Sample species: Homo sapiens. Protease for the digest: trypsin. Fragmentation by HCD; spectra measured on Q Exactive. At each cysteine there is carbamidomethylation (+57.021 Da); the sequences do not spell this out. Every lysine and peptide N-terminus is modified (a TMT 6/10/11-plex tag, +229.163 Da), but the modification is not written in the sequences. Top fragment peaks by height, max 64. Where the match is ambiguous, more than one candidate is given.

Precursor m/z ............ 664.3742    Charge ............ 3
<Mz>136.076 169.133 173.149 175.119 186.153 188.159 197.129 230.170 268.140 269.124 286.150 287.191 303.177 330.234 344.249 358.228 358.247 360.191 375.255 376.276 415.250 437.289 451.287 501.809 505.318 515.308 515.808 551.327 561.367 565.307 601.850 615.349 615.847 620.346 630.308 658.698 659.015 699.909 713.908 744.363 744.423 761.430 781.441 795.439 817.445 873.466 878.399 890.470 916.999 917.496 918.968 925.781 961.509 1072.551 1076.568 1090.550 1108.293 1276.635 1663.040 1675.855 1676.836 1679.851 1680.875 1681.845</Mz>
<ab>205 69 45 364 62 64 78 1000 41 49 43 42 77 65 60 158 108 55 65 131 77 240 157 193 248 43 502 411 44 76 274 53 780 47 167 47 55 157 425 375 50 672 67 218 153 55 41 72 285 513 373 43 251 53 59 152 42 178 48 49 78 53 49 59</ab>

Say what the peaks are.
y1 (175.12); y2 (303.18); y4 (565.31); y6 (761.43); y7 (890.47); y8 (961.51); y9 (1090.55); y10 (1276.64); y11²⁺ (817.45); b1 (358.23); b2²⁺ (358.25); b3²⁺ (451.29); b4²⁺ (515.81); b5²⁺ (551.33); b6²⁺ (615.85); b8²⁺ (713.91); b9²⁺ (795.44); y2-NH3 (286.15); y9-H2O (1072.55); y10-NH3²⁺ (630.31); a1 (330.23); precursor-NH3³⁺ (658.70); PV-CO internal (169.13); PV internal (197.13); PVY internal (360.19); KWEA internal (744.42); imm(Y) (136.08); whole tag (230.17)

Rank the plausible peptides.
QKWEAEPVYVQR
Chance of being right: 0.99

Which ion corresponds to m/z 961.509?
The peak at m/z 961.509 belongs to y8, i.e. the last 8 residues (AEPVYVQR), charge 1+.

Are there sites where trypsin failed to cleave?
The missed-cleavage count is 1, with no cut after K2.

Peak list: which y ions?
y1, y2, y4, y6, y7, y8, y9, y10 and y11.